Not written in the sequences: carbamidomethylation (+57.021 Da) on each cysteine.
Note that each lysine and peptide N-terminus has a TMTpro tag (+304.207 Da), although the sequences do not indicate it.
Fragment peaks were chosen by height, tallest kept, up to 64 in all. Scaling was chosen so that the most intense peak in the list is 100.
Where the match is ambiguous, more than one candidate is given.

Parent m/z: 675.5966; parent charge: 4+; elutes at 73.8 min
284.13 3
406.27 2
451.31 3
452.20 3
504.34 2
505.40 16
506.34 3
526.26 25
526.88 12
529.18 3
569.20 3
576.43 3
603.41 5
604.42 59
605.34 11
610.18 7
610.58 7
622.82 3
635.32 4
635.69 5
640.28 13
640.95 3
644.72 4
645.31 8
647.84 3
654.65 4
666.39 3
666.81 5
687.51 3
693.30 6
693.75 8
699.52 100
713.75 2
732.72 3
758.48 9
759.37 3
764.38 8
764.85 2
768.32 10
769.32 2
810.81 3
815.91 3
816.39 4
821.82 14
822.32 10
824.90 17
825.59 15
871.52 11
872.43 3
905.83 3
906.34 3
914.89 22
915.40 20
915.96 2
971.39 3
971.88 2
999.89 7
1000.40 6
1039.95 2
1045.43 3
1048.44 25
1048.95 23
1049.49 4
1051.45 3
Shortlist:
1) TVVPGLWDTHTHPWQSTYGGR	0.99
Modified residues: only the fixed ones; Formula: C117[13C]7H180N32[15N]2O34; Theoretical neutral mass: 2698.3577 Da; Mass error: -0.1 ppm; Source protein: TolB protein (KY5_0227c, A0A291Q171); Protein positions: 696-716; Protein's organism: Streptomyces formicae; Order not shown by the fragments: P4-G5, T9-H10, T11-H12, P13-W14, S16-T17, Y18-R21
Identified fragments: 406.27 -> b1, 452.20 -> y4, 505.40 -> b2, 506.34 -> b2 isotope, 526.26 -> y9++, 576.43 -> a3, 604.42 -> b3, 605.34 -> b3 isotope, 640.28 -> y6, 645.31 -> y11++, 699.52 -> y18+++, 758.48 -> b5, 759.37 -> b5 isotope, 764.38 -> y13++, 768.32 -> y7, 769.32 -> y7 isotope, 821.82 -> y14++, 824.90 -> b12++, 871.52 -> b6, 872.43 -> b6 isotope, 914.89 -> y15++, 1048.44 -> y18++, 1051.45 -> y9

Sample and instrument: This one is from Streptomyces formicae. Sample conditions: material: whole-cell biomass; medium: SFM agar; time: 5 days growth. Protease: trypsin. Instrument used: Orbitrap Eclipse. Fragmentation used: CID. Low-resolution MS/MS; allow 0.5 m/z on fragment masses.